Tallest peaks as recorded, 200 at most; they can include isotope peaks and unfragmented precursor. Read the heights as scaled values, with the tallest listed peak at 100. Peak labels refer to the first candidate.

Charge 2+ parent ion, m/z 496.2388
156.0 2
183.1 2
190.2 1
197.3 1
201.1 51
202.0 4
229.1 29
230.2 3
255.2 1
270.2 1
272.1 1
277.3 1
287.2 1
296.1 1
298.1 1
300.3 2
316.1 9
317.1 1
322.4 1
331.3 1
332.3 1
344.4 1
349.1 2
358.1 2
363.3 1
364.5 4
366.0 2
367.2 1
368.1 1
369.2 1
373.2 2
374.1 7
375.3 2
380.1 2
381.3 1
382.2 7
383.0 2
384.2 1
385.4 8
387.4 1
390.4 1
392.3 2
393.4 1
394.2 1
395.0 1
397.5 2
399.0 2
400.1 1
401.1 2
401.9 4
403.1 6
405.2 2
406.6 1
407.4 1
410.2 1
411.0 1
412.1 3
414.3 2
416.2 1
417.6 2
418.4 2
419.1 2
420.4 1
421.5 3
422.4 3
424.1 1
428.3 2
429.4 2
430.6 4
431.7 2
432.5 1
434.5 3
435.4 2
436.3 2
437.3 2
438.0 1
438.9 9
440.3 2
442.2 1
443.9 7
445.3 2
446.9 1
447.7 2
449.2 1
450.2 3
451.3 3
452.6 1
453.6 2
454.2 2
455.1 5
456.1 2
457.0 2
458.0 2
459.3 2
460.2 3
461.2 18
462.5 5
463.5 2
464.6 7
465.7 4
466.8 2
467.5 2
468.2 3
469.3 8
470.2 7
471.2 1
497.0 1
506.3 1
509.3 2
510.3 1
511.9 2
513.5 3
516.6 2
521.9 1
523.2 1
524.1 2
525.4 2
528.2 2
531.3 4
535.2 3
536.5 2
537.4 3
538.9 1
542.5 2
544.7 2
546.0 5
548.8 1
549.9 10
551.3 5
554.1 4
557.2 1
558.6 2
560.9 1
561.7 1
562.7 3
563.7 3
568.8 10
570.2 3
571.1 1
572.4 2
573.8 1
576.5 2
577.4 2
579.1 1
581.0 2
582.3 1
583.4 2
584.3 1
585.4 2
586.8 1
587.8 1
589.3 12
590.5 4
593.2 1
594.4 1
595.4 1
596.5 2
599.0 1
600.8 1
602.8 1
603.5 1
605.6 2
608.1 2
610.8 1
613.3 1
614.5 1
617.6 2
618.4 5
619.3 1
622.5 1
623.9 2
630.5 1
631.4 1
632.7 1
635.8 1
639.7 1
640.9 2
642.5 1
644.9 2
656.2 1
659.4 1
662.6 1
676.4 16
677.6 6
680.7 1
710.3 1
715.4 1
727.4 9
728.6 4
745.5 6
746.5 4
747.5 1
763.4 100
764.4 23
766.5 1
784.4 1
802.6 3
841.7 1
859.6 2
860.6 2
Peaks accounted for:
y4	374.1
y5 +S	461.2
y6 +K	589.3
y7 +S	676.4
y8 +S	763.4
y9^2 +I	438.9
b2 +DI	229.1
b3 +S	316.1
b5 +SK	531.3
b6 +S	618.4
a2	201.1
y4+i	375.3
y6+i	590.5
b6+i	619.3
y8+i	764.4
Possible identities:
1. DISSKSPSGN: 99%
Molecular formula: C39H66N12O18; Theoretical neutral mass: 990.4618 Da; Precursor error: +1.3 ppm; Intensity explained: 42%; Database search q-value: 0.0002; Protein: 26S proteasome regulatory subunit rpn1 (rpn1, P87048); Protein positions: 5-14; Measured neutral mass: 990.463 Da; Order not shown by the fragments: P7-N10

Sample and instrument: The sample under study is from Schizosaccharomyces pombe OY26. Enzyme used for proteolysis: Asp-N. Instrument = LTQ Orbitrap Elite; fragmentation = CID. Low-resolution MS/MS; allow 0.5 m/z on fragment masses.